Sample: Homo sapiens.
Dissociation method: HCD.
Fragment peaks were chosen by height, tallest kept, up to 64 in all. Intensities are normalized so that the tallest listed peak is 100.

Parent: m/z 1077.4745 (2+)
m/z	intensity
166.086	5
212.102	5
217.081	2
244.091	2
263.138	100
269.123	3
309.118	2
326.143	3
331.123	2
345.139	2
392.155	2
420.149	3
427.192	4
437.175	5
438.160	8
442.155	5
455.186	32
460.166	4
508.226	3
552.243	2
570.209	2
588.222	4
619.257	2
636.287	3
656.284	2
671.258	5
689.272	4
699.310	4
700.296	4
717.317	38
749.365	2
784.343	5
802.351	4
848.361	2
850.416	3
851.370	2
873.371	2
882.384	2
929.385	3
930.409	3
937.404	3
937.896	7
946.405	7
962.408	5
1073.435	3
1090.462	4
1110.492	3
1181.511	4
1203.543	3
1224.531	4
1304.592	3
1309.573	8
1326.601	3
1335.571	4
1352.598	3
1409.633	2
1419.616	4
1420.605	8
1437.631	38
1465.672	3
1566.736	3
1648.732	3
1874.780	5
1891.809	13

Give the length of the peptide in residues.
Peptide length = 20 residues.

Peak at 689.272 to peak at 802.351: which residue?
Here the gap is 113.079, a match for leucine or isoleucine (L/I) with its residue mass of 113.084.

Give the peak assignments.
{"166.086": "y1", "212.102": "internal-PN", "217.081": "internal-SE", "244.091": "b3", "263.138": "y2", "269.123": "internal-PNG", "326.143": "internal-PNGG", "331.123": "b4", "345.139": "internal-SEQ", "442.155": "b5-H2O", "455.186": "internal-PNGGE", "460.166": "b5", "508.226": "internal-QNHQ", "552.243": "internal-PNGGEP", "570.209": "b6-H2O", "588.222": "b6", "671.258": "b7-H2O", "689.272": "b7", "699.310": "y7-H2O", "700.296": "y7-NH3", "717.317": "y7", "784.343": "b8-H2O", "802.351": "b8", "873.371": "b17-NH3^2", "930.409": "b9", "937.404": "b18-H2O^2", "937.896": "b18-NH3^2", "946.405": "b18^2", "1110.492": "y10", "1181.511": "b11", "1224.531": "y11", "1309.573": "b12", "1335.571": "y12-NH3", "1352.598": "y12", "1409.633": "a13", "1419.616": "b13-H2O", "1420.605": "b13-NH3", "1437.631": "b13", "1465.672": "y13", "1566.736": "y14", "1648.732": "b15", "1874.780": "b18-NH3", "1891.809": "b18"}

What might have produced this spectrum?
{"AGDSEQTLQNHQQPNGGEPF": "99%"}

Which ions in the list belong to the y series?
y1, y2, y7, y10, y11, y12, y13 and y14.

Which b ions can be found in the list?
b3, b4, b5, b6, b7, b8, b9, b11, b12, b13, b15 and b18.